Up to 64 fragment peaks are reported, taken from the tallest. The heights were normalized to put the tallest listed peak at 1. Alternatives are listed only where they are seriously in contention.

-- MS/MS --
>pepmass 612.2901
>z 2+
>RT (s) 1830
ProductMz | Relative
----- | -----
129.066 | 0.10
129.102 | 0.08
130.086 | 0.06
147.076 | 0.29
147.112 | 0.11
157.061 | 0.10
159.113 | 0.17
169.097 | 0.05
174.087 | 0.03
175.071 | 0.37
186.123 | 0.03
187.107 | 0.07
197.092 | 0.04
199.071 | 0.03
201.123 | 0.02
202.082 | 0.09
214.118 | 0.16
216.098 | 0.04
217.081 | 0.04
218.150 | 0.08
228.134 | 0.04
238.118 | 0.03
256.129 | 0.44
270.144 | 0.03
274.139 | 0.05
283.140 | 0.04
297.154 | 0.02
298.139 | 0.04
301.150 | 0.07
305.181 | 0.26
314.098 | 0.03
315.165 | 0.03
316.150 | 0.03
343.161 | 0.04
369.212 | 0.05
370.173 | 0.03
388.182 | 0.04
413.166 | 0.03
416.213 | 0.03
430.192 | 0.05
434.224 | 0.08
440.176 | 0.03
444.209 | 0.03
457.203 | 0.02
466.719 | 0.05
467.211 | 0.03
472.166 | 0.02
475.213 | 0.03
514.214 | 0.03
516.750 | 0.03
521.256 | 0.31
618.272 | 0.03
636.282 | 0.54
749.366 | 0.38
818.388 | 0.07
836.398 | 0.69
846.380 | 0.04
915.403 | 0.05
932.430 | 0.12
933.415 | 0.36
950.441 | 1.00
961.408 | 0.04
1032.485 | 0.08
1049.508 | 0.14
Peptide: SSVNSLDSESAK
Reliability: confident
Close rivals: nothing close
Molecular formula: C48H82N14O23; Theoretical neutral mass: 1222.5677 Da; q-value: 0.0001; Measured neutral mass: 1222.566 Da; Residues whose order the peaks leave open: none
Labelled peaks: 129.102: y1-18; 130.086: y1-17; 147.076: a2; 147.112: y1; 157.061: b2-18; 159.113: internal-SV-28; 169.097: internal-SV-18; 174.087: internal-NS-28; 175.071: b2; 186.123: internal-VN-28; 187.107: internal-SV; 199.071: internal-SE-18; 201.123: y2-17; 202.082: internal-NS; 214.118: internal-VN; 217.081: internal-SE; 218.150: y2; 256.129: b3-18; 274.139: b3; 283.140: internal-SVN-18; 297.154: internal-NSL-18; 298.139: internal-SLD-18; 301.150: internal-SVN; 305.181: y3; 315.165: internal-NSL; 316.150: internal-SLD; 370.173: b4-18; 388.182: b4; 416.213: y4-18; 430.192: internal-NSLD; 434.224: y4; 457.203: b5-18; 466.719: y9-18^2; 467.211: y9-17^2; 475.213: b5; 516.750: y10-17^2; 521.256: y5; 618.272: y6-18; 636.282: y6; 749.366: y7; 818.388: y8-18; 836.398: y8; 932.430: y9-18; 933.415: y9-17; 950.441: y9; 1032.485: y10-17; 1049.508: y10

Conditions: Origin (species): Marchantia polymorpha. Peptides were generated by digestion with trypsin. The measurements used Orbitrap Exploris 480 as the mass spectrometer and HCD for fragmentation.